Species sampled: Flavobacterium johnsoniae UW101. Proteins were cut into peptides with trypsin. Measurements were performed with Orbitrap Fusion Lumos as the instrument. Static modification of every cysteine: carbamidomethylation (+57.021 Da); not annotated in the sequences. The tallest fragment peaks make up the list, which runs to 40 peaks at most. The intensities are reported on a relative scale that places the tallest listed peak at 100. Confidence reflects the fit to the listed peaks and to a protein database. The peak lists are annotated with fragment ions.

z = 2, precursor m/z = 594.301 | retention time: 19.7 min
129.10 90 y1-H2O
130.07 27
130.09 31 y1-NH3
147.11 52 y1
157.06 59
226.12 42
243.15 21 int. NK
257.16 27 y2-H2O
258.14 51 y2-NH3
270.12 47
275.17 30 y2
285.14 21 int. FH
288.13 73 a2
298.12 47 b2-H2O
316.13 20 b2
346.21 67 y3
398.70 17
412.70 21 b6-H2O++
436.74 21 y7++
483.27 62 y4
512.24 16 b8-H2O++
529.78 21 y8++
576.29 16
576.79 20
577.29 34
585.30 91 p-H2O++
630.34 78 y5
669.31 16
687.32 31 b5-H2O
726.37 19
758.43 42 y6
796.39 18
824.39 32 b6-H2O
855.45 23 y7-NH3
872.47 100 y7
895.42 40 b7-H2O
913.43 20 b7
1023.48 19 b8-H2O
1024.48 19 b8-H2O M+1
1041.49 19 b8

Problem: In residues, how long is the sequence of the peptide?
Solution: Length: 9 residues.

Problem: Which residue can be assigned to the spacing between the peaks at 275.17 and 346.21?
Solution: The gap amounts to 71.04; the matching residue is alanine (A) at residue mass 71.04.

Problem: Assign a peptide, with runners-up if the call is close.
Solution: EWNKFHAQK - almost certain, 99%

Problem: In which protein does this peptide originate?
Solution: Flagellin biosynthesis protein FlgD (Fjoh_4068, A5FCJ7), residues 70 to 78.

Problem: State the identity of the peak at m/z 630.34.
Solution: m/z 630.34 is due to y5, that is, the last 5 residues (FHAQK), charge 1+.

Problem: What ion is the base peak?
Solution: Ion y7 is the peak at m/z 872.47: the last 7 residues (NKFHAQK), charge 1+.